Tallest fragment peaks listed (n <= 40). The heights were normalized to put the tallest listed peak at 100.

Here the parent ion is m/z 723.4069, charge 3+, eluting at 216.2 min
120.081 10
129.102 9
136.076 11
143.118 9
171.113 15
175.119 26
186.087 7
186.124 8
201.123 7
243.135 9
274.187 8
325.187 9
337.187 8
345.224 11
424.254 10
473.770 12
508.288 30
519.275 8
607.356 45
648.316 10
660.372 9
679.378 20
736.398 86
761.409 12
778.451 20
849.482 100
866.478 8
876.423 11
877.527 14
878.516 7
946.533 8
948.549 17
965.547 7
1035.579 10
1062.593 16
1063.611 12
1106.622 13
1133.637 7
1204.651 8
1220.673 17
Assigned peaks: 175.12 is y1+ +R | 274.19 is y2+ +V | 345.22 is y3+ +A | 508.29 is y4+ +Y | 607.36 is y5+ +V | 736.40 is y6+ +E | 849.48 is y7+ +L | 948.55 is y8+ +V | 1062.59 is y9+ +N | 1133.64 is y10+ +A | 679.38 is b7+ | 778.45 is b8+ +V | 1035.58 is b11+ +VSA | 1106.62 is b12+ +A | 1220.67 is b13+ +N | 337.19 is b4-H2O+ | 946.53 is b10-H2O+ | 129.10 is a2+ | 143.12 is internal-AV-CO | 171.11 is internal-AV | 186.09 is internal-AN | 243.14 is internal-LE | 325.19 is internal-PNL | 424.25 is internal-PNLV | 136.08 is imm(Y)
Likeliest peptide: VGPTPNLVVSAANVLEVYAVR
Confidence: 0.99
Alternatives: none
Mods: none
Formula: C98H162N26O29
Calculated mass: 2167.2001 Da
Precursor error: -0.6 ppm
Intensity explained: 78%
Cleavages seen: 12 of 20
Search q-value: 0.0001
Observed mass: 2167.199 Da
Order not fixed by the main ion series: V1-L7, V9-A11

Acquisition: The enzyme used for digestion was trypsin. Which instrument? Q Exactive.